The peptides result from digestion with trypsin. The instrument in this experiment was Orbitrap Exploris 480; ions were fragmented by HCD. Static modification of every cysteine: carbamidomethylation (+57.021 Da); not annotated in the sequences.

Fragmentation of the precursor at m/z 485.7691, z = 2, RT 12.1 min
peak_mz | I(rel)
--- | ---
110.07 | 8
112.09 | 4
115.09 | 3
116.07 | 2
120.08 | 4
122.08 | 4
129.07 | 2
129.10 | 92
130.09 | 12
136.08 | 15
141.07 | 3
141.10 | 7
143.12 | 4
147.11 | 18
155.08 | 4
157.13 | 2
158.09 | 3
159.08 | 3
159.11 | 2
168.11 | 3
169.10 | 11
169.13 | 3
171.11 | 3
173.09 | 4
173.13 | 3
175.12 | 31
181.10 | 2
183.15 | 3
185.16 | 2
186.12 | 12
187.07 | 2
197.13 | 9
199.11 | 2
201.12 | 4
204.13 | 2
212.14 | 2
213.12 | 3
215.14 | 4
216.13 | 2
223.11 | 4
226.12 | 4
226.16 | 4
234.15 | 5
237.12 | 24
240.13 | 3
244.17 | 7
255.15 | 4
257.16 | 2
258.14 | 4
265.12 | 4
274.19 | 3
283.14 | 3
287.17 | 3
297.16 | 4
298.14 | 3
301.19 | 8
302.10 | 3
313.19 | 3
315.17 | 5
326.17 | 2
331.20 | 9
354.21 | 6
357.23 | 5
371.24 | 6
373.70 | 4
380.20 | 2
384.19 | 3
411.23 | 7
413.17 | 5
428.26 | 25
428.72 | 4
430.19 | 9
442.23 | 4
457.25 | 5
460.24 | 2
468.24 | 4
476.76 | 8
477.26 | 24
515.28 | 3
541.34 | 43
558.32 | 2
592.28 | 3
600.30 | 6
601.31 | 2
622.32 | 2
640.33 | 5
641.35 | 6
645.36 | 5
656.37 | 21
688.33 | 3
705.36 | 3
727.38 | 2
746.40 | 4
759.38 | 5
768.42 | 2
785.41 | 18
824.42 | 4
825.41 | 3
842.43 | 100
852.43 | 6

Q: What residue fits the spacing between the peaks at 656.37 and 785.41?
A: Delta = 129.04; match: glutamate (E) (residue mass 129.04).

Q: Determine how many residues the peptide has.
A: 9 residues in total.

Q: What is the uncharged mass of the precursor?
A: Evaluating 2 × (m/z − 1.00728) gives 969.524 Da.

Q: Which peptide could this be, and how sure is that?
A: KGEDLGPVR (almost certain, 99%)

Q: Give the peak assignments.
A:
112.09 → immonium R-NH3
143.12 → LG-CO internal
155.08 → GP internal
158.09 → y1-NH3
159.08 → GE-CO internal
168.11 → b2-H2O
169.10 → b2-NH3
169.13 → PV-CO internal
171.11 → LG internal
175.12 → y1
186.12 → b2
187.07 → GE internal
197.13 → PV internal
257.16 → y2-NH3
274.19 → y2
287.17 → a3
297.16 → b3-H2O
298.14 → b3-NH3
302.10 → GED internal
315.17 → b3
354.21 → y3-NH3
371.24 → y3
411.23 → y4-NH3
413.17 → b4-NH3
428.26 → y4
430.19 → b4
476.76 → prec-H2O²⁺
477.26 → prec-NH3²⁺
541.34 → y5
600.30 → b6
656.37 → y6
785.41 → y7
824.42 → y8-H2O
825.41 → y8-NH3
842.43 → y8